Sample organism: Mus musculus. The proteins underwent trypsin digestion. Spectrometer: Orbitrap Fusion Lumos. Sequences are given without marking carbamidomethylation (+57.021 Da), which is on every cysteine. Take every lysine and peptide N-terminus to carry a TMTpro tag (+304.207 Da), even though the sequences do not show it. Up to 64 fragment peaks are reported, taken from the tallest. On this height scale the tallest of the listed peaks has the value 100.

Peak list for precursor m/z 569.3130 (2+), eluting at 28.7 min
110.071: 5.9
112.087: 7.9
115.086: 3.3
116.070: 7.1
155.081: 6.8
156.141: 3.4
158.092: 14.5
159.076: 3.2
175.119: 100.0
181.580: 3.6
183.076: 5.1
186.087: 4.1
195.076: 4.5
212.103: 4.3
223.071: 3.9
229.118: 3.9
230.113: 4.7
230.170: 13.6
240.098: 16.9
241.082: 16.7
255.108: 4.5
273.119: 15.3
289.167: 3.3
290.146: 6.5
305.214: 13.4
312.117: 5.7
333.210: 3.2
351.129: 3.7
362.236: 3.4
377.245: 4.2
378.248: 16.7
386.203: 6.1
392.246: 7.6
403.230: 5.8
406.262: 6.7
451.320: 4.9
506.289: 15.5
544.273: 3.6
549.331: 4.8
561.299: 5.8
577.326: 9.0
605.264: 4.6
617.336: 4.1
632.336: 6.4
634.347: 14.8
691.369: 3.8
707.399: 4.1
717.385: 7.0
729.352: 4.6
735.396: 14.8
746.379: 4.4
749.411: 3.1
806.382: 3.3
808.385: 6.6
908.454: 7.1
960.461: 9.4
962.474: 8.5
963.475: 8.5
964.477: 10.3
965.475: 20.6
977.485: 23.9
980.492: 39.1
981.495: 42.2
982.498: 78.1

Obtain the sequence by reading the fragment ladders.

The neutral mass is 1136.611 Da for the 2+ precursor at m/z 569.3130.

Stepping through the y ions from the C-terminus, beginning from water plus a proton (19.018):
y1 175.119: +156.101 = R
y2 290.146: +115.027 = D
y3 403.230: +113.084 = L/I
y5 561.299: +158.069 = a gap (could be A + S, or G + T, in either order)
y6 632.336: +71.037 = A
y7 746.379: +114.043 = N
Spacing between the final y ion and MH+: 391.24 = S with the terminal +304.21

Beginning at a proton (1.007), read the b ions from the N-terminus:
b1 392.246: +391.239 = S with the terminal +304.21
b2 506.289: +114.043 = N
b3 577.326: +71.037 = A
b4 634.347: +57.021 = G
b5 735.396: +101.049 = T
What is left from the last b ion to MH+ less water: 384.21 = a stretch that the mass alone does not identify

The sequence assigned to this spectrum is SNAGTLDR, and its computed mass is 1136.611 Da. Note that the steps do not separate L from I.

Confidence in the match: almost certain
Annotated peaks: immonium R-NH3 = 112.087; y(1)-NH3 = 158.092; y(1) = 175.119; internal AGT-H2O = 212.103; internal AGT = 230.113; y(2)-NH3 = 273.119; y(2) = 290.146; whole tag = 305.214; y(3)-NH3 = 386.203; b(1) = 392.246; y(3) = 403.230; b(2) = 506.289; y(5)-NH3 = 544.273; a(3) = 549.331; y(5) = 561.299; b(3) = 577.326; y(6) = 632.336; b(4) = 634.347; a(5) = 707.399; b(5)-H2O = 717.385; y(7)-NH3 = 729.352; b(5) = 735.396; y(7) = 746.379